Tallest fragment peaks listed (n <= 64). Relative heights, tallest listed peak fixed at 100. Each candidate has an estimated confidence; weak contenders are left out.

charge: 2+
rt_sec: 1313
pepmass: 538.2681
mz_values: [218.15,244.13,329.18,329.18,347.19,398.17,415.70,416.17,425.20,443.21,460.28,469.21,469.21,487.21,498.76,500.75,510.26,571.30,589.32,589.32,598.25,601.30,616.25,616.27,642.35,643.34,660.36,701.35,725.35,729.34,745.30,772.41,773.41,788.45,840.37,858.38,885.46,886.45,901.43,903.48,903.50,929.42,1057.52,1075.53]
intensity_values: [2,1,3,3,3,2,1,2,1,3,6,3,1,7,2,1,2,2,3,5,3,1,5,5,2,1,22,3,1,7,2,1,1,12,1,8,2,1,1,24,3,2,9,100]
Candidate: GDDKAEIEAK
Confidence: very high
Modifications: none | Formula: C44H74N12O19 | Calculated mass: 1074.5193 Da | Precursor mass error: +2.2 ppm | Matched intensity: 84% | Bond coverage: 8 of 9 | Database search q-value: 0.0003 | Measured neutral mass: 1074.522 Da
Fragment assignments: y2 218.15, y3 347.19, y4 460.28, y5 589.32, y6 660.36, y7 788.45, y8 903.48, b4 416.17, b5 487.21, b6 616.25, b7 729.34, b8 858.38, b9 929.42, y3-H2O 329.18, y5-H2O 571.30, y6-H2O 642.35, y8-H2O 885.46, y8-NH3 886.45, y9-H2O^2 500.75, b4-H2O 398.17, b5-H2O 469.21, b6-H2O 598.25, b8-H2O 840.37, precursor 1075.53, int(DK) 244.13, int(AEIE) 443.21

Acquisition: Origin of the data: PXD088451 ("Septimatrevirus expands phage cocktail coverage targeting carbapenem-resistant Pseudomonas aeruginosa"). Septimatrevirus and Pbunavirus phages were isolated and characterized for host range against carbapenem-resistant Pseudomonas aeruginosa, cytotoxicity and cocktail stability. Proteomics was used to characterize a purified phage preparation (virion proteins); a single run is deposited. Proteins were digested with trypsin. The instrument used was timsTOF HT.